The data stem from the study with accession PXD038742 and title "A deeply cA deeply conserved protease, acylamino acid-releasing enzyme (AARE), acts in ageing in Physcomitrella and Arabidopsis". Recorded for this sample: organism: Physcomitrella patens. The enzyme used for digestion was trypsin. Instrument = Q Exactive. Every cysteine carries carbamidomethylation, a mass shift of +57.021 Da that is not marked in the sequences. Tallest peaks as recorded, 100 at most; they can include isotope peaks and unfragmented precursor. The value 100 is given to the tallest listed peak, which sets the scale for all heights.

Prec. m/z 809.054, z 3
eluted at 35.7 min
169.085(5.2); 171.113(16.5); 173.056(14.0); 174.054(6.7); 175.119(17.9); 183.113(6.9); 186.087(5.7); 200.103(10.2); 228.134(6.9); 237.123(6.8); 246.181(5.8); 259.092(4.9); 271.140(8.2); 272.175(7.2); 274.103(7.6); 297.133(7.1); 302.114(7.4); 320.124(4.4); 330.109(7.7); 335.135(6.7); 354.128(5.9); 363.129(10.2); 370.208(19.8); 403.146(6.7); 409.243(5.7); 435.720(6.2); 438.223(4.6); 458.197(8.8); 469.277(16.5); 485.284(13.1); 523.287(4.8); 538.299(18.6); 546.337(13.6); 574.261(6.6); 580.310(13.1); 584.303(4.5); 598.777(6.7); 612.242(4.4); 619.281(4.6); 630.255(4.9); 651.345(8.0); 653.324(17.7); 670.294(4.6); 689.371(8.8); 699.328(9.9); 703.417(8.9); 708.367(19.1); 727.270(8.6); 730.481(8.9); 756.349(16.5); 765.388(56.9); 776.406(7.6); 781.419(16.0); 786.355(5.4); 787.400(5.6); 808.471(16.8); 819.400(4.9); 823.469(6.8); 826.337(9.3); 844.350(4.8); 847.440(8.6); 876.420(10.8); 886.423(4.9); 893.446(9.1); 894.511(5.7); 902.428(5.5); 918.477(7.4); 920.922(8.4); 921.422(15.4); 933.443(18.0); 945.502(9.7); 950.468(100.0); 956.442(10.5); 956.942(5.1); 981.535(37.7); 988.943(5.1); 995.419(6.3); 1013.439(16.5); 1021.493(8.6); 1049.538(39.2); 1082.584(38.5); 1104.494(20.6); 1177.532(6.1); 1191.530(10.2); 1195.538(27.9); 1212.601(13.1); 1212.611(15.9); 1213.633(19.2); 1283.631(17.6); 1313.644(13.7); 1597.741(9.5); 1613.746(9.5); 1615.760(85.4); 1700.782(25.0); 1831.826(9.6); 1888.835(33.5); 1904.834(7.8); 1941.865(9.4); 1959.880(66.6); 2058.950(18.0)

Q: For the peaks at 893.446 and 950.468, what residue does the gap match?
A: With a residue mass of 57.021, glycine (G) matches the gap of 57.022.

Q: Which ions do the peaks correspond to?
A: y(10) (950.468), y(8) (765.388), y(11) (1049.538), b(12)-H2O (1195.538), b(4) (370.208), y(7) (708.367), y(10)-NH3 (933.443), b(2) (171.113), b(5) (469.277), b(10) (1013.439), b(8) (756.349), y(18)++ (921.422), y(13) (1313.644), y(12) (1212.601), y(5) (580.310), y(9)-NH3 (876.420), b(7) (699.328), y(9) (893.446), int. AAQ (271.140), y(6) (651.345), int. GNY (335.135), b(10)-H2O (995.419), y(2) (246.181), y(3) (409.243), int. GGA (186.087), y(4) (523.287), b(6) (584.303)

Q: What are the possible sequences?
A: VAAQVDDGPCVTYVGQGGAGNYVK (99%)

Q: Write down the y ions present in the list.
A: y2, y3, y4, y5, y6, y7, y8, y9, y10, y11, y12, y13 and y18.

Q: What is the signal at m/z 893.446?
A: The ion at m/z 893.446 is y(9), corresponding to the last 9 residues (QGGAGNYVK), charge 1+.